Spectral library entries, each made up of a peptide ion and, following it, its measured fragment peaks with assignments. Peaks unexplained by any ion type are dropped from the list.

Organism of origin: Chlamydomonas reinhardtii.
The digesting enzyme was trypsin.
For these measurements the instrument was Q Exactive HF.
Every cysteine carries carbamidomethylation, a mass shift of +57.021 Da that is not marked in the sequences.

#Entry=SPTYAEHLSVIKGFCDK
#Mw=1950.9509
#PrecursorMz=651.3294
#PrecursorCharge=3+
| mass/charge | Rel. Int. | Annotation |
| ---: | ---: | ---: |
| 102.056 | 3 | immonium E |
| 110.072 | 3 | immonium H |
| 129.103 | 12 | y1-H2O |
| 130.087 | 5 | y1-NH3 |
| 136.076 | 8 | immonium Y |
| 147.113 | 10 | y1 |
| 157.098 | 9 | a2 |
| 185.093 | 5 | b2 |
| 422.176 | 10 | y3 |
| 451.233 | 3 | int. AEHL |
| 569.237 | 3 | y4 |
| 626.259 | 50 | y5 |
| 752.387 | 16 | y13 2+ |
| 754.362 | 53 | y6 |
| 867.445 | 33 | y7 |
| 1053.544 | 100 | y9 |
| 1166.630 | 50 | y10 |
Confidence: fairly high, 90%